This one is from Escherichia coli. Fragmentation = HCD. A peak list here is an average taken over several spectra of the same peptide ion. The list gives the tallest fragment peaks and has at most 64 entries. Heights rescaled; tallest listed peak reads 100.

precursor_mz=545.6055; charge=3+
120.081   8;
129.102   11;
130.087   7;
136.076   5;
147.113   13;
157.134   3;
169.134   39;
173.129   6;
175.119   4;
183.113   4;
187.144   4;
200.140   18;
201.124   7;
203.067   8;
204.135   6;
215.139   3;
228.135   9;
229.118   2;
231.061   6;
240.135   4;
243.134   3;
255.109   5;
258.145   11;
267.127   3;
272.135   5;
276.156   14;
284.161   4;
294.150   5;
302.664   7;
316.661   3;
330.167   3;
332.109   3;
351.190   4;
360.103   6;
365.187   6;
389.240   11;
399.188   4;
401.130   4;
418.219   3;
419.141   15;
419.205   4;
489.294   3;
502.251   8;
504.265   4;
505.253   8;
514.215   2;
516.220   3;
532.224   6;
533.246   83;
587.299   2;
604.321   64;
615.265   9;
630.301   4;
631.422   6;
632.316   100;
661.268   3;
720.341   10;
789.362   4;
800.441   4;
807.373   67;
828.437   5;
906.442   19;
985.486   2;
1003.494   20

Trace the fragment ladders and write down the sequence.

The neutral mass calculated from the precursor m/z 545.6055 and charge 3+ is 1633.795 Da.

Start at 19.018 (water plus a proton) and follow the y series from the C-terminus:
y1 147.113: +128.095 = K
y2 276.156: +129.043 = E
y3 389.240: +113.084 = L/I
y4 504.265: +115.025 = D
y6 720.341: +216.076 = a gap that could be C + L/I, or D + T, or E + S
y7 807.373: +87.032 = S
y8 906.442: +99.069 = V
y9 1003.494: +97.052 = P
Last y -> MH+ (whole peptide): 631.31 = a stretch that the mass alone does not identify

b series, N-terminal residue first, counted from a proton (1.007):
b2 272.135: +271.128 = a gap that could be D + R
b3 419.205: +147.070 = F
b4 533.246: +114.041 = N
b5 632.316: +99.070 = V
b7 828.437: +196.121 = a gap that could be P + V

These singly charged ions give only part of the sequence: {271.128}FNVPVS{216.076}DLEK. Mass does not tell L from I, so L stands for either.

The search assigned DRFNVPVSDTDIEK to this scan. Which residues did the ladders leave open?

271.128: DR, 271.128 by calculation
216.076: DT, 216.075 by calculation
Total: 1633.795 Da calculated, 1633.795 Da from the precursor.

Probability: 99%
Fragment ions: y1 at 147.113 | y2 at 276.156 | y3 at 389.240 | y4 at 504.265 | y6 at 720.341 | y7 at 807.373 | y8 at 906.442 | y9 at 1003.494 | y9²⁺ at 502.251 | b2 at 272.135 | b3 at 419.205 | b4 at 533.246 | b4²⁺ at 267.127 | b5 at 632.316 | b5²⁺ at 316.661 | b6²⁺ at 365.187 | b7 at 828.437 | y1-H2O at 129.102 | y1-NH3 at 130.087 | y2-H2O at 258.145 | y5-H2O at 587.299 | y7-H2O at 789.362 | y9-H2O at 985.486 | b2-NH3 at 255.109 | b4-NH3 at 516.220 | a4 at 505.253 | a5 at 604.321 | a7 at 800.441 | int DI-CO at 201.124 | int SD at 203.067 | int IE-CO at 215.139 | int DI at 229.118 | int IE at 243.134 | int PVS at 284.161 | int TDI at 330.167 | int DTD at 332.109 | int PVSD at 399.188 | int RFN at 418.219 | int SDTD at 419.141 | int PVSDTD at 615.265 | immonium F at 120.081